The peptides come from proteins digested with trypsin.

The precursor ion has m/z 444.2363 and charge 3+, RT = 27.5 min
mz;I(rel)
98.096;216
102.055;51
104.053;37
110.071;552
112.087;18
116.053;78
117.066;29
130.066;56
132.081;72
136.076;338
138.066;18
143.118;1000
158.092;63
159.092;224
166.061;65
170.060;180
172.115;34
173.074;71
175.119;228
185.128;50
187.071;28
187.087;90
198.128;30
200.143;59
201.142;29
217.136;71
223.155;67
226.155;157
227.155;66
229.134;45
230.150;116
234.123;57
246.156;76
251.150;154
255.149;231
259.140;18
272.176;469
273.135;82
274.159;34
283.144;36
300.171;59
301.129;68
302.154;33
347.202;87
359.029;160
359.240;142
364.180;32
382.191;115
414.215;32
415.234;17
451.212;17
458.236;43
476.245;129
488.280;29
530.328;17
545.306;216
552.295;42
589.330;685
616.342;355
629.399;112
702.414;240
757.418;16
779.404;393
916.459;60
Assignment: [Carbamidomethyl]-LMLHYAGELAR
Assignment confidence: possible, 60%
Alternative assignments: LM[Carbamidomethyl]LHYAGELAR (unlikely, 10%)
Same sequence; the site is what is uncertain.
Measured neutral mass: 1329.687 Da
Annotation (first sequence): 175.119 (y1+), 246.156 (y2+), 359.240 (y3+), 488.280 (y4+), 545.306 (y5+), 616.342 (y6+), 779.404 (y7+), 916.459 (y8+), 302.154 (b2+), 415.234 (b3+), 552.295 (b4+), 158.092 (y1-NH3+), 143.118 (a1+), 274.159 (a2+), 185.128 (int. LA), 187.071 (int. GE), 223.155 (int. LH-CO), 251.150 (int. LH), 273.135 (int. HY-CO), 301.129 (int. HY), 382.191 (int. MLH), 414.215 (int. LHY), 102.055 (E immonium), 104.053 (M immonium), 110.071 (H immonium), 112.087 (R-NH3 immonium), 136.076 (Y immonium)